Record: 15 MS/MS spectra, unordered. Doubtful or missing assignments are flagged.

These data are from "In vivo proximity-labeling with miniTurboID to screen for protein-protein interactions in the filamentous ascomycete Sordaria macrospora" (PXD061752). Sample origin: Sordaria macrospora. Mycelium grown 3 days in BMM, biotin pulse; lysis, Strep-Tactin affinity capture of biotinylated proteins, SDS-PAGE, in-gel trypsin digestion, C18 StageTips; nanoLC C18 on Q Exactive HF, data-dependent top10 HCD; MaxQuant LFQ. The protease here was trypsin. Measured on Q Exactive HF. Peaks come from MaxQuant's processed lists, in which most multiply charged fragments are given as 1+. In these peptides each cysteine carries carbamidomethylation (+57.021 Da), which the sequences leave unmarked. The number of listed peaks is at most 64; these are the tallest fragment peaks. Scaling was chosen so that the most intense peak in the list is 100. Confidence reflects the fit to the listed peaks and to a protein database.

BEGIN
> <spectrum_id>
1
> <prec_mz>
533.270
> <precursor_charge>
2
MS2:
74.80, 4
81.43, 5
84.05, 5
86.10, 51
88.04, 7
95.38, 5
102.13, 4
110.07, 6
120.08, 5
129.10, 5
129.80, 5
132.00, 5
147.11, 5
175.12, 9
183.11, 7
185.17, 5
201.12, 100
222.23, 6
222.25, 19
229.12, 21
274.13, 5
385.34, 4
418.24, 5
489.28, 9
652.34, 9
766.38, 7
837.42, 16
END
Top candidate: DIANYAATAR, confident
What each peak is: 86.10 L/I immonium, 88.04 a1, 175.12 y1, 201.12 a2, 229.12 b2, 418.24 y4, 489.28 y5, 652.34 y6, 766.38 y7, 837.42 y8

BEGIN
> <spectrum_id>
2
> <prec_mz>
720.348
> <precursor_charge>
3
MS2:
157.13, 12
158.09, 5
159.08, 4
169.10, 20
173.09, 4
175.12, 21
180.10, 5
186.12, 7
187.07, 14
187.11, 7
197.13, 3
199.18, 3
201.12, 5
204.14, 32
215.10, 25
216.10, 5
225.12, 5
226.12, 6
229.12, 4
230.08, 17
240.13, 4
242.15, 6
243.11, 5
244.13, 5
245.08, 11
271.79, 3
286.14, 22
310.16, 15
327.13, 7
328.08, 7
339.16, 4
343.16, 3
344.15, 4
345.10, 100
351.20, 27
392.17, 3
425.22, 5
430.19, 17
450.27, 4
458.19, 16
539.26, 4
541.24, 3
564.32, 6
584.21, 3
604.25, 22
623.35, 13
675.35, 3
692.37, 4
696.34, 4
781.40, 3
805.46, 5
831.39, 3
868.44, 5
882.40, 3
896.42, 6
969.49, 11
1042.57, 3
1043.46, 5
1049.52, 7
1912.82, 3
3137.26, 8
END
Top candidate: APPSSGAGAEGEVDELQNVFGK, fairly confident
What each peak is: 169.10 b2, 186.12 y2-H2O, 187.11 y2-NH3, 204.14 y2, 216.10 int(SGA), 286.14 int(GEV), 344.15 int(EVD), 351.20 y3, 450.27 y4, 564.32 y5, 675.35 y6-NH3, 692.37 y6, 696.34 b9, 805.46 y7, 882.40 b11, 1049.52 y9

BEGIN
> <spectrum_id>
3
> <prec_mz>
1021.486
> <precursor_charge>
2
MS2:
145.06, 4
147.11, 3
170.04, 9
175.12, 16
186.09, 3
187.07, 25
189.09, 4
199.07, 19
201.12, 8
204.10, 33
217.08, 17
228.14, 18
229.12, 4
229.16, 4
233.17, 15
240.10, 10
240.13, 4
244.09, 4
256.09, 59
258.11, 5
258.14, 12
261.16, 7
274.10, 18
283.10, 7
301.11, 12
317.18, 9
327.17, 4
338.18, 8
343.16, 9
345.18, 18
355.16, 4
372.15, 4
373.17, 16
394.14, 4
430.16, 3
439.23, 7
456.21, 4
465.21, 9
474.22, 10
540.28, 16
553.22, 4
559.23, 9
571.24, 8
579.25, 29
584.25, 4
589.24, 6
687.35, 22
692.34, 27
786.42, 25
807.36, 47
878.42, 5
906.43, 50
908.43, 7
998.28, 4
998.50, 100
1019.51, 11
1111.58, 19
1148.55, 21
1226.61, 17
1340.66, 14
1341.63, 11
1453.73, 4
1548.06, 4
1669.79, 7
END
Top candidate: DTGVTDLNDLPDVFTTYR, confident
What each peak is: 175.12 y1, 189.09 a2, 199.07 b2-H2O, 201.12 int(VT), 217.08 b2, 228.14 int(LN), 229.12 int(DL), 240.13 int(TGV-H2O), 256.09 b3-H2O, 258.14 int(TGV), 274.10 b3, 338.18 y2, 343.16 int(DLN), 345.18 a4, 355.16 b4-H2O, 373.17 b4, 439.23 y3, 456.21 b5-H2O, 474.22 b5, 540.28 y4, 571.24 b6-H2O, 589.24 b6, 687.35 y5, 786.42 y6, 998.50 y8, 1111.58 y9, 1226.61 y10, 1340.66 y11, 1453.73 y12, 1669.79 y14

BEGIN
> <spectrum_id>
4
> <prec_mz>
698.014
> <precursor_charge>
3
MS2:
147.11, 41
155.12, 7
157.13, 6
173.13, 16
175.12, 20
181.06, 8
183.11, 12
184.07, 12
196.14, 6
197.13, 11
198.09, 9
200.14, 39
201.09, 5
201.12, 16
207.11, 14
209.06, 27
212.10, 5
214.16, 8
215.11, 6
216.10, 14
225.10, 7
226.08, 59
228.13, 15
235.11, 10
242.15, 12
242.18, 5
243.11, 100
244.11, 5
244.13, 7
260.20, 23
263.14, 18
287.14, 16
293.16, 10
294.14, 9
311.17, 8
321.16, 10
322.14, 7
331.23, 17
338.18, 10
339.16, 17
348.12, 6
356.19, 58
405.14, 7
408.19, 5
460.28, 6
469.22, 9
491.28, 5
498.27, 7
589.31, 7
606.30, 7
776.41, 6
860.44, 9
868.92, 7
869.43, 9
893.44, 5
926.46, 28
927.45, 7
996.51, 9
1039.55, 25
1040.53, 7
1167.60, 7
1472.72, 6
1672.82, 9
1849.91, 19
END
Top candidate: NQISLAEM(+15.99)ITDRDEEALK, fairly confident
What each peak is: 147.11 y1, 173.13 int(IS-CO), 183.11 int(IS-H2O), 201.09 int(AE), 201.12 int(IS), 214.16 int(QI-CO), 215.11 a2, 225.10 b2-H2O, 226.08 b2-NH3, 242.15 int(QI), 242.18 y2-H2O, 243.11 b2, 260.20 y2, 331.23 y3, 338.18 b3-H2O, 339.16 b3-NH3, 348.12 int(AEM(+15.99)), 356.19 b3, 460.28 y4, 589.31 y5, 860.44 y7, 868.92 y15 2+, 1472.72 y13-CH4SO, 1849.91 y16

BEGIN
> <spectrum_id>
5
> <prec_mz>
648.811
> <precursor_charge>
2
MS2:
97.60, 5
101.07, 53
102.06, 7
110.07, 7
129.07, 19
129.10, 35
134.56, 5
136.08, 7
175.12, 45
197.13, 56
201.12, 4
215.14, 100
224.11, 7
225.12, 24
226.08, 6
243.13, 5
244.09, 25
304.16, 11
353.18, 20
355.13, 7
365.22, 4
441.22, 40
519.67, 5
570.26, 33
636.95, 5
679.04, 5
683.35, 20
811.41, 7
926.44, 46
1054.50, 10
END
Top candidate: EIQDQLEHER, confident
What each peak is: 101.07 Q immonium, 102.06 a1, 110.07 H immonium, 175.12 y1, 215.14 a2, 225.12 b2-H2O, 243.13 b2, 244.09 int(QD), 304.16 y2, 353.18 b3-H2O, 441.22 y3, 570.26 y4, 683.35 y5, 811.41 y6, 926.44 y7, 1054.50 y8

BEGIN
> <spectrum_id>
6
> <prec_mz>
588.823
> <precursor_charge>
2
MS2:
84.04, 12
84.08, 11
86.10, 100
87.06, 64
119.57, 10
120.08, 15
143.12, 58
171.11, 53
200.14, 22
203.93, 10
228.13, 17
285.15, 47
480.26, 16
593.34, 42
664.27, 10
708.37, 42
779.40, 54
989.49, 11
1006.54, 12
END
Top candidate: VANLADIFTGR, confident
What each peak is: 86.10 L/I immonium, 87.06 N immonium, 120.08 F immonium, 143.12 a2, 171.11 b2, 200.14 int(NL-CO), 228.13 int(NL), 285.15 b3, 480.26 y4, 593.34 y5, 708.37 y6, 779.40 y7, 989.49 y9-NH3, 1006.54 y9

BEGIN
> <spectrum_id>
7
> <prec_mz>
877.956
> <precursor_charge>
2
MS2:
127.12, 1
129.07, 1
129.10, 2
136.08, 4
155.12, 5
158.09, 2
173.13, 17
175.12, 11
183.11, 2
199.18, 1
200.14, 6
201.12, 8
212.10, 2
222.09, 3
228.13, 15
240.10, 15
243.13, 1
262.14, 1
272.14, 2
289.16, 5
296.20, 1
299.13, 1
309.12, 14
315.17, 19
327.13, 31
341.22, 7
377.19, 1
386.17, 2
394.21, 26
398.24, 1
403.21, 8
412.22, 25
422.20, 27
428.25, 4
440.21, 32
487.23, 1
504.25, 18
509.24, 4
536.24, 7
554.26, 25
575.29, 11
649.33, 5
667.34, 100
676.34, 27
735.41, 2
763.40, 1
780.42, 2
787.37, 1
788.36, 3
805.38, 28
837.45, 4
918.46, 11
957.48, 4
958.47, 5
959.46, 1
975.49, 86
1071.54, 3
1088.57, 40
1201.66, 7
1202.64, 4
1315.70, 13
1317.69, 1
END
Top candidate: (-17.03)-QQSINLLGLETATNNR, confident
What each peak is: 158.09 y1-NH3, 173.13 int(SI-CO), 175.12 y1, 183.11 int(SI-H2O), 200.14 int(IN-CO), 201.12 int(SI), 212.10 a2, 222.09 b2-H2O, 228.13 int(IN), 240.10 b2, 243.13 int(LE), 272.14 y2-NH3, 289.16 y2, 299.13 a3, 309.12 b3-H2O, 315.17 int(SIN), 327.13 b3, 341.22 int(INL), 386.17 y3-NH3, 398.24 int(NLLG), 403.21 y3, 412.22 a4, 422.20 b4-H2O, 428.25 int(SINL), 440.21 b4, 487.23 y4-NH3, 504.25 y4, 536.24 b5-H2O, 554.26 b5, 575.29 y5, 649.33 b6-H2O, 667.34 b6, 676.34 y6, 763.40 b7-NH3, 780.42 b7, 787.37 y7-H2O, 805.38 y7, 837.45 b8, 918.46 y8, 957.48 y9-H2O, 958.47 y9-NH3, 975.49 y9, 1071.54 y10-NH3, 1088.57 y10, 1201.66 y11, 1315.70 y12

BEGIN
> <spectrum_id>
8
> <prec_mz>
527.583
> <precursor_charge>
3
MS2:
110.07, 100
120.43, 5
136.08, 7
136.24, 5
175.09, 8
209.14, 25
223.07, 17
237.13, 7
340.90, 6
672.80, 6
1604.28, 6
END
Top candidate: HVVDYCTRM(+15.99)VER, tentative
What each peak is: 110.07 H immonium, 136.08 Y immonium, 209.14 a2, 237.13 b2, 672.80 y10 2+

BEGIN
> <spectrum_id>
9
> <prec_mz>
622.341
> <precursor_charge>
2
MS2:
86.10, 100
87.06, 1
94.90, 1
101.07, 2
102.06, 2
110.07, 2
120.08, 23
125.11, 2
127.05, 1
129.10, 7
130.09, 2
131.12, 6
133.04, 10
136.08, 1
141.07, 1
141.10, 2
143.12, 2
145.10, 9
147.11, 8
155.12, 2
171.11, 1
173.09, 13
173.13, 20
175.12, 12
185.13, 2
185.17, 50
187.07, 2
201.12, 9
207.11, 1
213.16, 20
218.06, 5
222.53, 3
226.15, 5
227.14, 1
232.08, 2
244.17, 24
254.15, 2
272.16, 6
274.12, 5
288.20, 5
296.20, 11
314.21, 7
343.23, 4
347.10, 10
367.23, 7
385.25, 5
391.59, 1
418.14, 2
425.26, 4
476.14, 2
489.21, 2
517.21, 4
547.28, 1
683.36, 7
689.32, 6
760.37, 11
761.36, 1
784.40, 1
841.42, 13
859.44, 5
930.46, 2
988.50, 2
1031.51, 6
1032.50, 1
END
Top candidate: LVTAVACADVPK, confident
What each peak is: 86.10 L/I immonium, 129.10 y1-H2O, 130.09 y1-NH3, 133.04 C(cam) immonium, 143.12 int(AV-CO), 145.10 int(TA-CO), 147.11 y1, 171.11 int(AV), 173.09 int(TA), 173.13 int(VT-CO), 185.17 a2, 187.07 int(AD), 201.12 int(VT), 213.16 b2, 226.15 y2-H2O, 227.14 y2-NH3, 232.08 int(AC), 244.17 y2, 254.15 int(VTA-H2O), 272.16 int(VTA), 296.20 b3-H2O, 314.21 b3, 343.23 y3, 347.10 int(CAD), 367.23 b4-H2O, 385.25 b4, 418.14 int(ACAD), 760.37 y7, 841.42 y8-H2O, 859.44 y8, 1031.51 y10

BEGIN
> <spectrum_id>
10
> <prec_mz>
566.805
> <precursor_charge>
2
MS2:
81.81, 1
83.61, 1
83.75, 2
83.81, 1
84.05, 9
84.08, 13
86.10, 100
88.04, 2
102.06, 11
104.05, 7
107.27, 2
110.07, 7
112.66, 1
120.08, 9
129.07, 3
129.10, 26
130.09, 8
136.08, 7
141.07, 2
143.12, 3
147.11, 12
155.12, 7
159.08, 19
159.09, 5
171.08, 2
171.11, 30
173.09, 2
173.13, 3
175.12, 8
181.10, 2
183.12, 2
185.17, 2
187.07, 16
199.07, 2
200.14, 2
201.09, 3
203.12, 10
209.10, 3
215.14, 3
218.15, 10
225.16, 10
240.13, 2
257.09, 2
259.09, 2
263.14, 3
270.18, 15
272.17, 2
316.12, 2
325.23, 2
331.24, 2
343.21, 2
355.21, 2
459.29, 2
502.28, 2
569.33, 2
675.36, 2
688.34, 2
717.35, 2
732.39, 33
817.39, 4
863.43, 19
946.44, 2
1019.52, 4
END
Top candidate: IGVMGSEQLAK, confident
What each peak is: 84.05 E-H2O immonium, 84.08 K-NH3 immonium, 86.10 L/I immonium, 102.06 E immonium, 104.05 M immonium, 129.10 y1-H2O, 130.09 y1-NH3, 143.12 a2, 147.11 y1, 171.11 b2, 200.14 y2-H2O, 218.15 y2, 270.18 b3, 331.24 y3, 459.29 y4, 675.36 y6, 732.39 y7, 863.43 y8, 1019.52 y10

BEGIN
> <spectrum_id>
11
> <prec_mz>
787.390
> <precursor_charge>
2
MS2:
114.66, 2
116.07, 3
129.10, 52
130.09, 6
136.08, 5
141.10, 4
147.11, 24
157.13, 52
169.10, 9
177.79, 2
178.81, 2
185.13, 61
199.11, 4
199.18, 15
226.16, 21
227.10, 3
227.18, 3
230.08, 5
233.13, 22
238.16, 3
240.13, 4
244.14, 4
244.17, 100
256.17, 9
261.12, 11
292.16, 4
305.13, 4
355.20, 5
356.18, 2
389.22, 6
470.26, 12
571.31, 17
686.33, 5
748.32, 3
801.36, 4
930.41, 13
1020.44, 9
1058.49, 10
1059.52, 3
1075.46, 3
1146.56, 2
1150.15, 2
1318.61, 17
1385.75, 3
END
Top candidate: ALAPYKEDDTPEPK, confident
What each peak is: 129.10 y1-H2O, 130.09 y1-NH3, 136.08 Y immonium, 141.10 int(AP-CO), 147.11 y1, 157.13 a2, 169.10 int(AP), 185.13 b2, 199.11 int(TP), 226.16 y2-H2O, 227.10 int(PE), 233.13 int(PY-CO), 238.16 b3-H2O, 244.17 y2, 256.17 b3, 261.12 int(PY), 292.16 int(YK), 355.20 y3-H2O, 356.18 y3-NH3, 389.22 int(PYK), 470.26 y4, 571.31 y5, 686.33 y6, 801.36 y7, 930.41 y8, 1058.49 y9, 1318.61 y11

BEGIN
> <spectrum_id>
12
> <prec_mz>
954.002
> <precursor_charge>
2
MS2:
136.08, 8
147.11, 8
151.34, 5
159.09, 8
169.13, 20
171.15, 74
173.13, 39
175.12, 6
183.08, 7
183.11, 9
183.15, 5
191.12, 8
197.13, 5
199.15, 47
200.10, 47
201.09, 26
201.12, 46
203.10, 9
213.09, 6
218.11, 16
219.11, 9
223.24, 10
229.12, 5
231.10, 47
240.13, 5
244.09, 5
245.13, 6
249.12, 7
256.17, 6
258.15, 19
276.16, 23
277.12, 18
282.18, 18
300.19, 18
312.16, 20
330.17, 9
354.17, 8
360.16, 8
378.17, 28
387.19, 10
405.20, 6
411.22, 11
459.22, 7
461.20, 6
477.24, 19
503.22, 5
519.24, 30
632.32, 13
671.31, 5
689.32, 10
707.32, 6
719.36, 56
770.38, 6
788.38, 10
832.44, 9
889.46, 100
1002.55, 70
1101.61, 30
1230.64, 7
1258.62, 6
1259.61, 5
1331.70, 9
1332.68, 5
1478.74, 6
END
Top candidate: VVTEFTEVLGLSLNEEK, confident
What each peak is: 147.11 y1, 171.15 a2, 173.13 int(VT-CO), 183.11 int(VT-H2O), 199.15 b2, 201.12 int(VT), 203.10 int(TE-CO), 213.09 int(TE-H2O), 229.12 int(EV), 231.10 int(TE), 244.09 int(NE), 249.12 int(FT), 258.15 y2-H2O, 276.16 y2, 277.12 int(EF), 282.18 b3-H2O, 300.19 b3, 312.16 int(VTE-H2O), 330.17 int(VTE), 360.16 int(TEF-H2O), 378.17 int(TEF), 387.19 y3-H2O, 405.20 y3, 411.22 b4-H2O, 477.24 int(VTEF), 519.24 y4, 632.32 y5, 719.36 y6, 788.38 b7-H2O, 832.44 y7, 889.46 y8, 1002.55 y9, 1101.61 y10, 1230.64 y11, 1331.70 y12

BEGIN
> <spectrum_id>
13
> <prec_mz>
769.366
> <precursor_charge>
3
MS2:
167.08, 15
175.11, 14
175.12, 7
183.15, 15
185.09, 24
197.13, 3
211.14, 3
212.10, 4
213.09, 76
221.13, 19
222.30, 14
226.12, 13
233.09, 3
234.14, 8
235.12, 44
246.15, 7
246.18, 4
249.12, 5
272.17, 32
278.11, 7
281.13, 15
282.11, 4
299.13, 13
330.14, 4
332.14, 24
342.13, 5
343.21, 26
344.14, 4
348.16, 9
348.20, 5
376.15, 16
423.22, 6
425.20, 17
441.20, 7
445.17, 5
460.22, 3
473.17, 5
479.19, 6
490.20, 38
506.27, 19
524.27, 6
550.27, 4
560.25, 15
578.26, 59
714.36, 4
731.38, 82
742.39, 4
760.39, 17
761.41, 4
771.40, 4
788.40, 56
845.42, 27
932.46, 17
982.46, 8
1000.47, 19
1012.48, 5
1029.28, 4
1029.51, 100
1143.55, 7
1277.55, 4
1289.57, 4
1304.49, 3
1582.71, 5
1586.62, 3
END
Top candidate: HPDEVPIPDYNPSNPQYAPR, confident
What each peak is: 167.08 int(PS-H2O), 175.12 y1, 183.15 int(PI-CO), 185.09 int(PS), 197.13 int(VP), 211.14 int(PI), 212.10 int(NP), 213.09 int(PD), 226.12 int(PQ), 235.12 b2, 272.17 y2, 278.11 int(YN), 281.13 int(NPS-H2O), 299.13 int(NPS), 332.14 b3-H2O, 342.13 int(PDE), 343.21 y3, 344.14 int(DEV), 376.15 int(PDY), 423.22 y7 2+, 441.20 int(PDEV), 460.22 int(PQYA), 479.19 b4, 490.20 int(PDYN), 506.27 y4, 560.25 b5-H2O, 578.26 b5, 714.36 y6-NH3, 731.38 y6, 788.40 b7, 845.42 y7, 932.46 y8, 1000.47 b9, 1012.48 y9-NH3, 1029.51 y9, 1143.55 y10

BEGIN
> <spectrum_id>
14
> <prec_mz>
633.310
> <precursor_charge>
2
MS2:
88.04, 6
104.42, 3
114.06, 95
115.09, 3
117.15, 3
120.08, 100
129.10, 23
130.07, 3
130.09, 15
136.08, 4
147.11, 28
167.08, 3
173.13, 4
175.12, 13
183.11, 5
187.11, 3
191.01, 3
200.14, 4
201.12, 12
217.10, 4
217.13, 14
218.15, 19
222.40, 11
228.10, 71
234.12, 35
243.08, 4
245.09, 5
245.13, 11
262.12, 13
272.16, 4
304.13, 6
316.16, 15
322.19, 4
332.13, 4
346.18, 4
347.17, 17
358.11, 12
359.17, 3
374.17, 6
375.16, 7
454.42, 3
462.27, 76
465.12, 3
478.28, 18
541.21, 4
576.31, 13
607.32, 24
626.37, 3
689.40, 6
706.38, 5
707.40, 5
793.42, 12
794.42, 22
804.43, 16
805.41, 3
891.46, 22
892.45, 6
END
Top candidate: (+42.01)-ANFSDLNPFAK, confident
What each peak is: 88.04 D immonium, 114.06 b1, 120.08 F immonium, 129.10 y1-H2O, 130.09 y1-NH3, 147.11 y1, 200.14 y2-H2O, 201.12 y2-NH3, 217.13 int(PF-CO), 218.15 y2, 228.10 b2, 234.12 int(NF-CO), 245.13 int(PF), 262.12 int(NF), 347.17 a3, 359.17 int(NPF), 375.16 b3, 462.27 y4, 576.31 y5, 689.40 y6, 804.43 y7, 891.46 y8

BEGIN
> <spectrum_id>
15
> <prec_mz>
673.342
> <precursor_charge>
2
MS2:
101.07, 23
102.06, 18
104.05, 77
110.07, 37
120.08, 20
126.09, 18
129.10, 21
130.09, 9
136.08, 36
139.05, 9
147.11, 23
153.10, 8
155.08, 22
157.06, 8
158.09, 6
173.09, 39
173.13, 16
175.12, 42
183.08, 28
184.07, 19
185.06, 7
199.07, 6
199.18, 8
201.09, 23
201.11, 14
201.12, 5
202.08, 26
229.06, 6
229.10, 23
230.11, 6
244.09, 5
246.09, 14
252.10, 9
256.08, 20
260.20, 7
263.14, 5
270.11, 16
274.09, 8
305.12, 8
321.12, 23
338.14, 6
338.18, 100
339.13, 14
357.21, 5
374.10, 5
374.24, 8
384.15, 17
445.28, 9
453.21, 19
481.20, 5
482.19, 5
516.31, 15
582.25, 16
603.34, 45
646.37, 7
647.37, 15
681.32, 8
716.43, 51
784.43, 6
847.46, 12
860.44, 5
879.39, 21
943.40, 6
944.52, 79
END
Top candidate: EASNPMLSAANLK, confident
What each peak is: 102.06 a1, 104.05 M immonium, 129.10 y1-H2O, 130.09 y1-NH3, 147.11 y1, 173.09 a2, 173.13 int(LS-CO), 183.08 b2-H2O, 184.07 int(SN-H2O), 201.09 b2, 201.11 int(PM-CO), 201.12 int(LS), 202.08 int(SN), 229.10 int(PM), 230.11 int(SAA), 260.20 y2, 270.11 b3-H2O, 357.21 y3-NH3, 374.24 y3, 384.15 b4-H2O, 445.28 y4, 481.20 b5-H2O, 482.19 b5-NH3, 516.31 y5, 603.34 y6, 716.43 y7, 944.52 y9